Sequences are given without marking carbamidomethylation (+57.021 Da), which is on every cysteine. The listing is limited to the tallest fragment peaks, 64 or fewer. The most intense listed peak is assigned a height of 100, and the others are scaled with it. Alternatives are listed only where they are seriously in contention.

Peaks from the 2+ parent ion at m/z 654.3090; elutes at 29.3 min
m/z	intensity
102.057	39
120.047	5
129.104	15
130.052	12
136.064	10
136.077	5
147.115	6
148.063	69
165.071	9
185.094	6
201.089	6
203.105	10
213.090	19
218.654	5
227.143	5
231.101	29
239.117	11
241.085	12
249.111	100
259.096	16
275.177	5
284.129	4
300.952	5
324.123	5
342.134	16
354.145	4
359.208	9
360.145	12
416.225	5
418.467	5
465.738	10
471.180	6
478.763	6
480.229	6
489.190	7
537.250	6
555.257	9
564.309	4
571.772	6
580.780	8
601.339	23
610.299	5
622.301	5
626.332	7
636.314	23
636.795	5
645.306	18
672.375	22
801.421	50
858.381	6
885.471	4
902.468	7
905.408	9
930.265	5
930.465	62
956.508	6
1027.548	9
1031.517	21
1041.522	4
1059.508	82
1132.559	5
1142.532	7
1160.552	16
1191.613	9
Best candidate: TTRIEAEEETE 99%
Calculated monoisotopic mass: 1306.5889 Da
Error: +11.2 ppm
Backbone bonds with an ion: 8 of 10
Protein match: Aspartate--tRNA(Asp/Asn) ligase (aspS, A0AAW9K0X2)
Position in protein: 584-594
Species: Carnobacterium maltaromaticum
Precursor neutral mass: 1306.603 Da
Order not fixed by the main ion series: I4-E5
Peak assignments: 249.111 [y(2)], 1059.508 [b(9)], 148.063 [y(1)], 930.465 [b(8)], 801.421 [b(7)], 102.057 [E immonium], 231.101 [y(2)-H2O], 601.339 [b(5)], 672.375 [b(6)], 1031.517 [a(9)], 645.306 [parent-H2O^2], 259.096 [int(EE)], 1160.552 [b(10)], 130.052 [y(1)-H2O], 241.085 [int(EE-H2O)], 360.145 [y(3)-H2O], 465.738 [b(8)^2], 203.105 [b(2)], 359.208 [b(3)], 580.780 [b(10)^2], 902.468 [a(8)], 489.190 [y(4)-H2O], 201.089 [int(EA)], 571.772 [b(10)-H2O^2], 185.094 [b(2)-H2O], 1132.559 [a(10)]

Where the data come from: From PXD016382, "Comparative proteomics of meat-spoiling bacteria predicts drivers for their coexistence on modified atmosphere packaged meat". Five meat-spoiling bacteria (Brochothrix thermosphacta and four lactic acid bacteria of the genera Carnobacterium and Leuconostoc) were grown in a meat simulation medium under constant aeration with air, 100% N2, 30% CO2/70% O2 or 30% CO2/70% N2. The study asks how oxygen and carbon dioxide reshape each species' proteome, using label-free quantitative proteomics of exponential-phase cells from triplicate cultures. Sample details: material: bacterial cells; medium: meat simulation medium; time: exponential growth phase. The enzyme used for digestion was trypsin. The measurements used Q Exactive HF-X as the mass spectrometer and HCD for fragmentation.